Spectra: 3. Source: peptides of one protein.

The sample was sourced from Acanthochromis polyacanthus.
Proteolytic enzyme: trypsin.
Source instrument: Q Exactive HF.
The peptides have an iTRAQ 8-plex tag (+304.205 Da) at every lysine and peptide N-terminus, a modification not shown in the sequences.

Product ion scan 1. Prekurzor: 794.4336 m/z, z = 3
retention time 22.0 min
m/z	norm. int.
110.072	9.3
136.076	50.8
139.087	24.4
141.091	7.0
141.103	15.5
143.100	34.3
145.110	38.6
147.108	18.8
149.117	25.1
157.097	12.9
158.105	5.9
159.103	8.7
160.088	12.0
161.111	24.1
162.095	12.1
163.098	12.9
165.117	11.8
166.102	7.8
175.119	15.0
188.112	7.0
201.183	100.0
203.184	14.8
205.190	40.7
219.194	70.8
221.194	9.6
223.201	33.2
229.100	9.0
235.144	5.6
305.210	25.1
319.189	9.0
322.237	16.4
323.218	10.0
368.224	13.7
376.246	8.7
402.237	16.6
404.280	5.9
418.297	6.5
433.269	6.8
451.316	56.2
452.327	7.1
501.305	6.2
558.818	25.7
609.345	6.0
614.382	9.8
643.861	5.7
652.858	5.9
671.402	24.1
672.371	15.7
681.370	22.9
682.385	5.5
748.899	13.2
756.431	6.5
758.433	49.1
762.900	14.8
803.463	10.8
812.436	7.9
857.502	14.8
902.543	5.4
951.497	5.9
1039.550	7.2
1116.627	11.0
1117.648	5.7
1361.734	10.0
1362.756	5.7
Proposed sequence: AGRVDVVDTSGYVSGYK
Confidence: confident, 99%
Marked peaks: Y immonium (136.08), tag ion (305.21), b1 (376.25), b5++ (402.24), b2 (433.27), y1 (451.32), b7++ (501.31), b8++ (558.82), b9++ (609.35), y2 (614.38), b10-H2O++ (643.86), b10++ (652.86), y3 (671.40), b11-H2O++ (672.37), b11++ (681.37), y4 (758.43), b12++ (762.90), b5 (803.46), b13++ (812.44), y5 (857.50), b6 (902.54), b8 (1116.63), b11 (1361.73)

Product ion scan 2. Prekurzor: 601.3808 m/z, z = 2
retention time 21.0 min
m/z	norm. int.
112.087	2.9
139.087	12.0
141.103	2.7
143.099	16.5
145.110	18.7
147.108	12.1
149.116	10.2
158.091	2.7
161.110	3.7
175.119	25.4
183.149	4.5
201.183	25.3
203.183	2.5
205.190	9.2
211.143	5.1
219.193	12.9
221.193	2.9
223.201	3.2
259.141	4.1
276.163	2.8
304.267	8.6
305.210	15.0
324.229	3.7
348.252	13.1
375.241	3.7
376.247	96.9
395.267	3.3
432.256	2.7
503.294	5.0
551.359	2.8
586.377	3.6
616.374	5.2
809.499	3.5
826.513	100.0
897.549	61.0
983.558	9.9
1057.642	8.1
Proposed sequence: APIIAGVTR
Confidence: confident, 99%
Marked peaks: R-NH3 immonium (112.09), y1-NH3 (158.09), y1 (175.12), int. PI-CO (183.15), int. PI (211.14), y2-NH3 (259.14), y2 (276.16), tag ion (305.21), int. PII (324.23), a1 (348.25), y3 (375.24), b1 (376.25), int. PIIA (395.27), y4 (432.26), y5 (503.29), b3 (586.38), y6 (616.37), y8-NH3 (809.50), y8 (826.51)

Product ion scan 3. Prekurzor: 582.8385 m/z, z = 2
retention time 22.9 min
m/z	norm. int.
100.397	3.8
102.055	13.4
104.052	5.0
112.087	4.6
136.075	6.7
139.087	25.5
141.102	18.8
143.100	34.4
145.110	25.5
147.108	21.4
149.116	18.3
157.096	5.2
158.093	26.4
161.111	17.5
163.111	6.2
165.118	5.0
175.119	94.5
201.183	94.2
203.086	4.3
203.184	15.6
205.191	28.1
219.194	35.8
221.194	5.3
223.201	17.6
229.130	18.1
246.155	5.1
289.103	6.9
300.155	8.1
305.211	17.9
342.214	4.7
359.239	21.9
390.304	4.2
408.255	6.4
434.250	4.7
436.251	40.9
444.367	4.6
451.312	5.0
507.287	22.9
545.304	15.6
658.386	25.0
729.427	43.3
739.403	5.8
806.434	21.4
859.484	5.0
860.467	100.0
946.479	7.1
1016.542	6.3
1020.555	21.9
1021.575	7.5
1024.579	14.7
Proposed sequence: MALGELAR
Confidence: confident, 99%
Marked peaks: E immonium (102.06), M immonium (104.05), R-NH3 immonium (112.09), y1-NH3 (158.09), y1 (175.12), y2-NH3 (229.13), y2 (246.16), int. LGE (300.16), tag ion (305.21), y3-NH3 (342.21), y3 (359.24), a1 (408.26), b1 (436.25), b2 (507.29), y5 (545.30), y6 (658.39), y7 (729.43), b5 (806.43)

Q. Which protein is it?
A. Tubulin polymerization promoting protein (A0A3Q1HL44).

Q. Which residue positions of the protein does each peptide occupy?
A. MALGELAR (160-167), APIIAGVTR (190-198), AGRVDVVDTSGYVSGYK (232-248).

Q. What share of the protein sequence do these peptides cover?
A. 13% (34 of 266 residues).